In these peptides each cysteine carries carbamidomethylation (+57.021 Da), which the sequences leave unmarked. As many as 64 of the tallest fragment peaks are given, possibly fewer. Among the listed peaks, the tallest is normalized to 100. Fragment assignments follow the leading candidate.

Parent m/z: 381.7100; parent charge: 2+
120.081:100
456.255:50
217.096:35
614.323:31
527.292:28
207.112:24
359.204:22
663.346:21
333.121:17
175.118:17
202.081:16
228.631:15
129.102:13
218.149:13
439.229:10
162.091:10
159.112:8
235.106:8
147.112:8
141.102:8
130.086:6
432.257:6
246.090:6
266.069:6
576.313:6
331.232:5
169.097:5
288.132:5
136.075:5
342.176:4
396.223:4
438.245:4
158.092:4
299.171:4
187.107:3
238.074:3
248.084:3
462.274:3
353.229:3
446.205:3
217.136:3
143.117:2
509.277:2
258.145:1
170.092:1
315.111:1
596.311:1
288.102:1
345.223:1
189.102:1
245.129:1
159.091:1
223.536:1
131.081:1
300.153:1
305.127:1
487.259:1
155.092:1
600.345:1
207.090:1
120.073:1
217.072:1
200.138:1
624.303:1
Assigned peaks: {"147.112": "y1", "218.149": "y2", "331.232": "y3", "462.274": "y4", "576.313": "y5", "663.346": "y6", "187.107": "b2", "129.102": "y1-H2O", "130.086": "y1-NH3", "200.138": "y2-H2O", "169.097": "b2-H2O", "159.112": "a2"}
Assignment: VSNMIAK - 90%
Error: -6.7 ppm | Matched intensity: 16% | Bonds covered: 6 of 6 | From protein: Checkpoint protein HUS1 (Hus1, Q8BQY8) | Protein positions: 19-25 | Stretches of unproven order: none

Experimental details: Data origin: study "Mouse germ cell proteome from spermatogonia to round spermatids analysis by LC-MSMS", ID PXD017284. Derived from Mus musculus. Digested with trypsin. Fragment spectra were generated by HCD and measured on Q Exactive HF.